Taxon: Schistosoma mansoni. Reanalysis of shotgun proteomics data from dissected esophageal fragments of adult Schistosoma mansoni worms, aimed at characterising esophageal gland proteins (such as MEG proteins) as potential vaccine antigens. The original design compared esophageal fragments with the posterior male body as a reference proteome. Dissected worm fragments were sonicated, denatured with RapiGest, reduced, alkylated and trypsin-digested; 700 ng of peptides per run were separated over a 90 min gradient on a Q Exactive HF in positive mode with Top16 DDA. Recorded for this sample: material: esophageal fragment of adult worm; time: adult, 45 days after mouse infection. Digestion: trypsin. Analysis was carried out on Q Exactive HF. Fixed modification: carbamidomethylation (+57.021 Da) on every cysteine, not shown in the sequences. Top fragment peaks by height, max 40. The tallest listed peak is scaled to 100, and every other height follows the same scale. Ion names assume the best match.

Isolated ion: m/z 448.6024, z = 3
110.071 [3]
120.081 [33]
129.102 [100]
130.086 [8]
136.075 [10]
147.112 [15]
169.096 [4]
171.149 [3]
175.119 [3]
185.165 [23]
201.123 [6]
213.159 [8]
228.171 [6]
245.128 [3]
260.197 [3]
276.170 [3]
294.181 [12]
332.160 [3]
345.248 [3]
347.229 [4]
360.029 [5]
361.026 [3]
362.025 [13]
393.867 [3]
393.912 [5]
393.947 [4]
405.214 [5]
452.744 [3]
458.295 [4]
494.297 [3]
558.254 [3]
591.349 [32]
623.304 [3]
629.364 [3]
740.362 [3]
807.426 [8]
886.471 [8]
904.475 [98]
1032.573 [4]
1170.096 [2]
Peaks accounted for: 147.112 [y1 +K], 260.197 [y2 +L], 347.229 [y3 +S], 494.297 [y4 +F], 591.349 [y5 +P], 807.426 [y7 +SE], 904.475 [y8 +P], 452.744 [y8++], 1032.573 [y9 +K], 213.159 [b2 +IV], 129.102 [y1-H2O], 130.086 [y1-NH3], 886.471 [y8-H2O], 185.165 [a2], 201.123 [internal SL], 228.171 [internal VK], 245.128 [internal PF], 332.160 [internal PFS], 558.254 [internal PSEPF], 120.081 [Imm-F]
Putative IDs:
1. IVVKPSEPFSLK, 99%
Elemental formula: C64H106N14O17 | Precursor mass error: -0.5 ppm | Explained intensity: 80% | Bonds covered: 9 of 11 | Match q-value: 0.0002